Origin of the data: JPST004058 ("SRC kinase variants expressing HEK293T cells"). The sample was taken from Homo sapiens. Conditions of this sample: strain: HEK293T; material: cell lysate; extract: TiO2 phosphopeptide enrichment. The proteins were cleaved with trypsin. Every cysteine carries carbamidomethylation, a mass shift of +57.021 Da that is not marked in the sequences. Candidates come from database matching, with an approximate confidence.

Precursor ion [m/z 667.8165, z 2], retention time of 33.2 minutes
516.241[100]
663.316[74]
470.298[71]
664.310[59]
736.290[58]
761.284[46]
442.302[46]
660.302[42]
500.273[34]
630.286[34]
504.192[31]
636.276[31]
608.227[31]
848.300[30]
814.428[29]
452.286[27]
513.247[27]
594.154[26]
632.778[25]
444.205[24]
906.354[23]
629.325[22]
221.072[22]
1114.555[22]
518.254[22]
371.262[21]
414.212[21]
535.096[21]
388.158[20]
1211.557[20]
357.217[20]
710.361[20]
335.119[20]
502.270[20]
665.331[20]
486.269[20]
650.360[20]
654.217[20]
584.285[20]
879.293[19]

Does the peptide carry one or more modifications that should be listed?
Nope.

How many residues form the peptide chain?
Residues: 12.

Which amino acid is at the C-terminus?
Serine, S.

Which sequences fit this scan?
VSAIVEQSWNDS 99%

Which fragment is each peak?
- 335.119: y3+
- 388.158: int(SWN)
- 442.302: a5+
- 452.286: b5-H2O+
- 470.298: b5+
- 608.227: y5+
- 710.361: b7-NH3+
- 736.290: y6+
- 814.428: b8+
- 848.300: y7-NH3+
- 1114.555: b10+
- 1211.557: b11-H2O+